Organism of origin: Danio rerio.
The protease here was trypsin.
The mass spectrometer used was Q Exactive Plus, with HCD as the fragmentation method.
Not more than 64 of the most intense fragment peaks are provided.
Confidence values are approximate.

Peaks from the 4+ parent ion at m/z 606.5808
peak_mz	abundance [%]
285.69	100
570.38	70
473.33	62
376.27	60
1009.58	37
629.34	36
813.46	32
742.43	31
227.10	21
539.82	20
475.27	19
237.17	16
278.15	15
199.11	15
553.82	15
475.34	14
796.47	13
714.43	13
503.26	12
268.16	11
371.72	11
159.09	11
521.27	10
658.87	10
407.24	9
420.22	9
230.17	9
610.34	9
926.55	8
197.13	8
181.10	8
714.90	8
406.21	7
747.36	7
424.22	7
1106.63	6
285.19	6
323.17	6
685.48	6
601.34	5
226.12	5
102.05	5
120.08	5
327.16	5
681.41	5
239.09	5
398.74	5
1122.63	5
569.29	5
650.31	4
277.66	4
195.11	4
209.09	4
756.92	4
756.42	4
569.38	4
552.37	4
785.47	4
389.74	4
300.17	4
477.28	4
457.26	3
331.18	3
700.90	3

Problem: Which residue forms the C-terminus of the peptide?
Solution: K, lysine.

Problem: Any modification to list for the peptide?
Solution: Yes. What should be reported: a TMT 6/10/11-plex tag on the N-terminus, phosphorylation on T9 and a TMT 6/10/11-plex tag on K19.

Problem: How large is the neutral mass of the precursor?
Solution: 2422.294 Da, calculated as (m/z − 1.00728) × 4.

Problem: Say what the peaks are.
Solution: 376.27 [y1 +K[TMT6plex]] | 473.33 [y2 +P] | 237.17 [y2 2+] | 570.38 [y3 +P] | 285.69 [y3 2+] | 796.47 [y5 +PE] | 398.74 [y5 2+] | 1122.63 [y8 +PQT] | 610.34 [y9 2+ +P] | 658.87 [y10 2+ +P] | 475.27 [b3 +[TMT6plex]-GST] | 629.34 [b5 +PG] | 742.43 [b6 +L] | 813.46 [b7 +A] | 926.55 [b8 +L] | 552.37 [y3-H2O] | 681.41 [y4-H2O] | 389.74 [y5-H2O 2+] | 601.34 [y9-H2O 2+] | 457.26 [b3-H2O] | 1009.58 [b9-H3PO4] | 1106.63 [b10-H3PO4] | 714.43 [a6] | 785.47 [a7] | 181.10 [int(TP-H2O)] | 195.11 [int(PP)] | 199.11 [int(TP)] | 209.09 [int(PE-H2O)] | 226.12 [int(PQ)] | 227.10 [int(PE)] | 268.16 [int(PGL)] | 323.17 [int(PPQ)] | 327.16 [int(PQT)] | 420.22 [int(PPPQ)] | 424.22 [int(PPQT)] | 521.27 [int(PPPQT)] | 650.31 [int(PPQTPE)] | 102.05 [Imm-E] | 230.17 [tag ion]

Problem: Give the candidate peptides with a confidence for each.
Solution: [TMT6plex]-GSTPGLALT[Phospho]PPPQTPEPPK[TMT6plex]
Probability: 99%
Alternative assignments: none close

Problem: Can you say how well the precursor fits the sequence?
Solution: The theoretical value, m/z 606.5801, yields a relative error of +1.1 ppm.

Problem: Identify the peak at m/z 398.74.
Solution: The peak at m/z 398.74 is y5 2+: the last 5 residues (PEPPK), charge 2+.

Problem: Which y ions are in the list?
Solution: y1, y2, y3, y5, y8, y9 and y10.